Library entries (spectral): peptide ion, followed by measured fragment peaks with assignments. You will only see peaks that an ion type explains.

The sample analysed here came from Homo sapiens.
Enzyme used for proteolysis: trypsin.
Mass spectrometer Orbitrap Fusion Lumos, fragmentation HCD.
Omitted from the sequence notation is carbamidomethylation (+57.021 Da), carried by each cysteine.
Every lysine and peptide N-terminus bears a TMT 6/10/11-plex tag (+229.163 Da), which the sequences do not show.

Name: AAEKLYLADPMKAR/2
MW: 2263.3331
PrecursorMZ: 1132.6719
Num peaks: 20
175.119 3 y1
230.169 12 cleaved tag
301.205 3 b1
372.243 3 b2
501.283 3 b3
657.394 2 int. PMKA
814.479 8 y5-NH3
831.508 100 y5
858.546 10 b4
946.534 2 y6
971.630 7 b5
982.562 3 y13++
1124.162 7 p-NH3++
1130.657 3 y8
1134.687 6 b6
1247.779 4 b7
1293.709 3 y9
1294.720 3 y9 13C
1433.838 28 b9
1434.844 40 b9 13C
Posterior probability: 99%

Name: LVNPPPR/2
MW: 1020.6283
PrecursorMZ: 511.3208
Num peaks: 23
112.087 2 immonium R-NH3
158.092 2 y1-NH3
175.119 16 y1
195.112 2 int. PP
230.170 50 cleaved tag
255.145 6 y2-NH3
272.172 4 y2
315.259 14 a1
343.255 24 b1
352.199 17 y3-NH3
369.226 5 y3
414.327 4 a2
442.323 23 b2
449.251 23 y4-NH3
466.277 43 y4
502.315 3 p-H2O++
502.808 2 p-NH3++
528.370 7 a3
556.366 100 b3
563.293 6 y5-NH3
580.321 14 y5
653.419 8 b4
679.388 23 y6
Posterior probability: 99%

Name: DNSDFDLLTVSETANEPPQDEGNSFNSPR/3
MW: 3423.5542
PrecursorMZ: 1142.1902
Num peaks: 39
120.080 5 immonium F
175.119 8 y1
215.138 5 int. LT
226.119 6 int. PQ
230.170 9 cleaved tag
244.093 4 int. NE
255.146 5 y2-NH3
272.172 16 y2
323.169 5 int. PPQ
341.146 6 int. NEP
359.204 8 y3
416.179 8 int. ETAN
438.200 8 int. NEPP
473.248 6 y4
567.237 8 int. PPQDE
620.320 10 y5
661.299 23 b4
665.790 7 y12-NH3++
674.302 19 y12++
707.349 9 y6
714.320 8 y13-NH3++
722.826 100 y13++
808.367 7 b5
821.383 5 y7
878.410 25 y8
923.394 96 b6
989.441 7 y9-H2O
1007.455 24 y9
1036.477 57 b7
1122.479 15 y10
1149.560 49 b8
1232.600 31 b9-H2O
1331.670 9 b10-H2O
1347.589 18 y12
1349.677 9 b10
1427.612 7 y13-NH3
1436.719 5 b11
1444.641 73 y13
1555.676 6 y14-H2O
Posterior probability: 99%

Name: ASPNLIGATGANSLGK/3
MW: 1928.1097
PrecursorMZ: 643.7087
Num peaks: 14
230.170 100 cleaved tag
370.235 6 b2-H2O
376.277 29 y1
388.243 10 b2
433.299 49 y2
546.385 16 y3
599.337 36 b4
616.395 6 y4-NH3
633.416 13 y4
712.422 36 b5
747.456 12 y5
825.507 11 b6
875.518 9 y7
882.526 8 b7
Posterior probability: 99%